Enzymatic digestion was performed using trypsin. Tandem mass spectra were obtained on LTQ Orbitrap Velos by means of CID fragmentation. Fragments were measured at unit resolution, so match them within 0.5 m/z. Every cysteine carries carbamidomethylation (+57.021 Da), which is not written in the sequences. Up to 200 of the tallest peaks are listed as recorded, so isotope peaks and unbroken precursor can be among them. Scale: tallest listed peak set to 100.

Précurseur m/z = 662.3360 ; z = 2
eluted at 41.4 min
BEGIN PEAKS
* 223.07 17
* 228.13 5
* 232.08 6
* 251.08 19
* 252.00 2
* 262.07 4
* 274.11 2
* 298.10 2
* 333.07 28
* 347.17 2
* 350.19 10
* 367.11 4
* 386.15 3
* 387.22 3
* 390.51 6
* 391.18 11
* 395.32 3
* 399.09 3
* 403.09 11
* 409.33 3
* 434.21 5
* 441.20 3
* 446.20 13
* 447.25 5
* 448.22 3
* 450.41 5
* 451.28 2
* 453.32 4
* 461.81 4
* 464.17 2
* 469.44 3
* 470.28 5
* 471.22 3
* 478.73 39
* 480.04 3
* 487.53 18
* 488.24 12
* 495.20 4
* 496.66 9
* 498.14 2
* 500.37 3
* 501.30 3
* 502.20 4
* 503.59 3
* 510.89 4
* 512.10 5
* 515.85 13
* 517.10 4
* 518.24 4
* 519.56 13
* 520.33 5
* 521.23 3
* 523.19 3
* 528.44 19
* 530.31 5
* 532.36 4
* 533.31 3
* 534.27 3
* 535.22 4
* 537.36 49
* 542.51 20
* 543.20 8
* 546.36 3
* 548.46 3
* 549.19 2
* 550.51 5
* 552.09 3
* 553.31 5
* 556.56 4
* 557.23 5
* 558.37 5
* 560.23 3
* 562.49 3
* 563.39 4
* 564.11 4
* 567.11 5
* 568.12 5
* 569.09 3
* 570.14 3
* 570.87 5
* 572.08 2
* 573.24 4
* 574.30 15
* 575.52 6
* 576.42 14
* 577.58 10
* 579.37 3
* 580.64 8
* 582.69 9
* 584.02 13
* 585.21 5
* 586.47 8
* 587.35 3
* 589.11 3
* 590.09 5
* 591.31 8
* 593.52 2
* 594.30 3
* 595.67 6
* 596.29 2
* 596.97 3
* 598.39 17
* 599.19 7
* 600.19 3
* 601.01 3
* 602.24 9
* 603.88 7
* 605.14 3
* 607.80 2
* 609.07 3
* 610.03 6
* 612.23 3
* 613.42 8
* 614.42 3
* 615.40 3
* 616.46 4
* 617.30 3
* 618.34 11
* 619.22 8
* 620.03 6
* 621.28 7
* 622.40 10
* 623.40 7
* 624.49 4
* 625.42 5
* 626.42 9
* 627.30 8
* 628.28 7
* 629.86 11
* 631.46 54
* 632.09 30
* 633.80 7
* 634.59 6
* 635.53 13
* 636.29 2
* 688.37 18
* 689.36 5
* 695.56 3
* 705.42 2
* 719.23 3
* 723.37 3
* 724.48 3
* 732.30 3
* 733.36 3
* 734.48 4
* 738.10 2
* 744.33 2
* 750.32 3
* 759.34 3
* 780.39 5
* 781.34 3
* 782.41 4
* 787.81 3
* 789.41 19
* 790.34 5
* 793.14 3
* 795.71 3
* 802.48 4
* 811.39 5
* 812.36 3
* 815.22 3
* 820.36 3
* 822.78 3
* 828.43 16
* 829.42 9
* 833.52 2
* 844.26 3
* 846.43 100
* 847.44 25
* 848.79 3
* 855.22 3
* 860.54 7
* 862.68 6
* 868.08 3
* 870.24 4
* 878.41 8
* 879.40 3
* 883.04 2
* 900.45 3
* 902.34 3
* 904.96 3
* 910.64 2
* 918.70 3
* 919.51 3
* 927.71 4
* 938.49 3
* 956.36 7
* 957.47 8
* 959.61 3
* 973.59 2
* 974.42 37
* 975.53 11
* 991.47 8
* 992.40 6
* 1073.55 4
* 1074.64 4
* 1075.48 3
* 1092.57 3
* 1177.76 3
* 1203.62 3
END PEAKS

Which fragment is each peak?
846.43 -> y8; 537.36 -> y10 2+; 478.73 -> y9-H2O 2+; 974.42 -> y9; 333.07 -> y3; 847.44 -> y8 13C; 251.08 -> b2; 789.41 -> y7; 688.37 -> y6; 223.07 -> a2; 828.43 -> y8-H2O; 574.30 -> y5; 446.20 -> y4; 618.34 -> b6-H2O; 975.53 -> y9 13C; 350.19 -> b3; 957.47 -> y9-NH3; 991.47 -> b9; 878.41 -> b8; 232.08 -> y2; 992.40 -> b9 13C; 447.25 -> y4 13C; 790.34 -> y7 13C; 689.36 -> y6 13C; 535.22 -> b5; 1073.55 -> y10; 1092.57 -> b10; 750.32 -> b7; 879.40 -> b8 13C; 732.30 -> b7-H2O

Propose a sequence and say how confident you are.
  SYVQGTNQITGR, 99%

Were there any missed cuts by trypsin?
None present.